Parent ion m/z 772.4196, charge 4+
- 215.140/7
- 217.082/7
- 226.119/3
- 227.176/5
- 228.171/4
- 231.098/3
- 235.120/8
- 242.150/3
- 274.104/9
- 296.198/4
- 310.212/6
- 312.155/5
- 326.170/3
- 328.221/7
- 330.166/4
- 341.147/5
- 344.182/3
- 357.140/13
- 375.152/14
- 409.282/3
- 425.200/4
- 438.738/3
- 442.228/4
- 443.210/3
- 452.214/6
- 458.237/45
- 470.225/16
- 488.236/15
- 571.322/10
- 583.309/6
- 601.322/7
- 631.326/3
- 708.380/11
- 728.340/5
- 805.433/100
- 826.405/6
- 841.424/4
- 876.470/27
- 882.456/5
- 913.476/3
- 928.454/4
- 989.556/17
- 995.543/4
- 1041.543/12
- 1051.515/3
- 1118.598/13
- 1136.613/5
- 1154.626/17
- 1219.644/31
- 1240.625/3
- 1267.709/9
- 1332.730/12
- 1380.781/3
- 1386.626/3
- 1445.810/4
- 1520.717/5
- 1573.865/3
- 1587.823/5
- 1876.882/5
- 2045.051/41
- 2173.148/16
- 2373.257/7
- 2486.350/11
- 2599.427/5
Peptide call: SADTLILTVKPQDMGALLTELAPHIPADR (0.99)
Theoretical neutral mass: 3085.6482 Da; Intensity explained: 81%; Bonds covered: 19 of 28; From protein: Pyrroline-5-carboxylate reductase (proC1, A0ABY3Z0K5); Position in protein: 61-89; Stretches of unproven order: S1-D3, P11-M14, G15-A16, P26-R29
Fragment ions:
y4 458.237
y5 571.322
y6 708.380
y7 805.433
y8 876.470
y8²⁺ 438.738
y9 989.556
y10 1118.598
y11 1219.644
y12 1332.730
y13 1445.810
y15 1573.865
y19 2045.051
y20 2173.148
y21²⁺ 1136.613
y22 2373.257
y23 2486.350
y24 2599.427
b3 274.104
b4 375.152
b5 488.236
b6 601.322
b4-H2O 357.140
b5-H2O 470.225
b6-H2O 583.309
TL internal 215.140
DT internal 217.082
PQ internal 226.119
LI internal 227.176
VK internal 228.171
TE internal 231.098
PH internal 235.120
GAL internal 242.150
TLI-H2O internal 310.212
DTL-H2O internal 312.155
LTE-H2O internal 326.170
TLI internal 328.221
DTL internal 330.166
PQD internal 341.147
LTE internal 344.182

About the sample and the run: Sample organism: Streptomyces rimosus subsp. rimosus. Sample details: material: cells. Digestion protease: trypsin. The peptides were measured on Q Exactive HF. Multiply charged fragments may be listed at their singly charged m/z, since the data were charge-deconvoluted.